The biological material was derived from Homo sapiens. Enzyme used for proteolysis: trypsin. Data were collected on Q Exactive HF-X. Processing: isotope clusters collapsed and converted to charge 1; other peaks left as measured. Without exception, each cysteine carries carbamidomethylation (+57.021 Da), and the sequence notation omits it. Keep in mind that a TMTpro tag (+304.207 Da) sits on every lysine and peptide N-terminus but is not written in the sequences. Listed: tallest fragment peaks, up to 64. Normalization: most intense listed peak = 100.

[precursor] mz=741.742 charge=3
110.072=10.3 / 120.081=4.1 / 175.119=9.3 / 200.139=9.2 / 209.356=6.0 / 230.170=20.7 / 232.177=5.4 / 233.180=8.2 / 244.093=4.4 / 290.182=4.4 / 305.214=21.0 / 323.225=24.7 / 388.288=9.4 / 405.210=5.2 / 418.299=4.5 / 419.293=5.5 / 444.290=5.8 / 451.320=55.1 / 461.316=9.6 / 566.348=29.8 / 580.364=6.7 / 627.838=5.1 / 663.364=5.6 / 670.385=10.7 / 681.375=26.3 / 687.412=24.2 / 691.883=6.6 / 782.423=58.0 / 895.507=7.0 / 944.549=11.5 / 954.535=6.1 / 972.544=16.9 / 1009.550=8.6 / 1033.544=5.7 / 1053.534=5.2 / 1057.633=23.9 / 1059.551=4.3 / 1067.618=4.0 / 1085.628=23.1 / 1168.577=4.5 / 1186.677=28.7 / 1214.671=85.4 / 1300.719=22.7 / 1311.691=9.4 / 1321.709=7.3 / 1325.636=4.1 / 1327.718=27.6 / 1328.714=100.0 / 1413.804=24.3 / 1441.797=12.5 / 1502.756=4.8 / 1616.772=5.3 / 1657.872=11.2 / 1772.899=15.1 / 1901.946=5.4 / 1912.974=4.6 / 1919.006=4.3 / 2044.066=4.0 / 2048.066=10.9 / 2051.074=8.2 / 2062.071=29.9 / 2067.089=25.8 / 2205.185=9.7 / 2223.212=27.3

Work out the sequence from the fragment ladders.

The precursor at m/z 741.742 with charge 3+ has a neutral mass of 2222.204 Da.

Reading the y ions from the C-terminus, with water plus a proton (19.018) as the start:
y1 451.320: +432.302 = K(+304.21)
y2 566.348: +115.028 = D
y3 681.375: +115.027 = D
y4 782.423: +101.048 = T
y5 895.507: +113.084 = L/I
y6 1009.550: +114.043 = N
Interval from the last y ion to the full peptide (MH+): 1213.66 = an unassigned stretch

Beginning at a proton (1.007), read the b ions from the N-terminus:
b1 461.316: +460.309 = R with the terminal +304.21
b3 687.412: +226.096 = tentatively E + P, order unknown
b(n) 972.544: +285.132 = tentatively E + R, or V + W, order unknown
b(n) 1085.628: +113.084 = L/I
b(n) 1214.671: +129.043 = E
b(n) 1328.714: +114.043 = N
b(n) 1441.797: +113.083 = L/I
b(n) 1657.872: +216.075 = tentatively D + T, or E + S, order unknown
b(n) 1772.899: +115.027 = D
Difference between MH+ less water and the last b ion: 432.30 = K(+304.21)

That gives R[gap 226.096][gap 285.132]LENLTDDK; these steps do not settle the rest. L is written for L/I.

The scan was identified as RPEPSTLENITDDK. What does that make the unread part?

PE accounts for the 226.096 gap (calc. 226.095).
PST accounts for the 285.132 gap (calc. 285.132).
Total: 2222.204 Da calculated, 2222.204 Da from the precursor.

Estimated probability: 0.99
Assigned peaks: {"244.093": "int. EN", "305.214": "whole tag", "451.320": "y1", "461.316": "b1", "566.348": "y2", "663.364": "y3-H2O", "670.385": "b3-NH3", "681.375": "y3", "687.412": "b3", "782.423": "y4", "895.507": "y5", "944.549": "a6", "954.535": "b6-H2O", "972.544": "b6", "1009.550": "y6", "1057.633": "a7", "1067.618": "b7-H2O", "1085.628": "b7", "1186.677": "a8", "1214.671": "b8", "1300.719": "a9", "1311.691": "b9-NH3", "1328.714": "b9", "1413.804": "a10", "1441.797": "b10", "1657.872": "b12", "1772.899": "b13", "2223.212": "p"}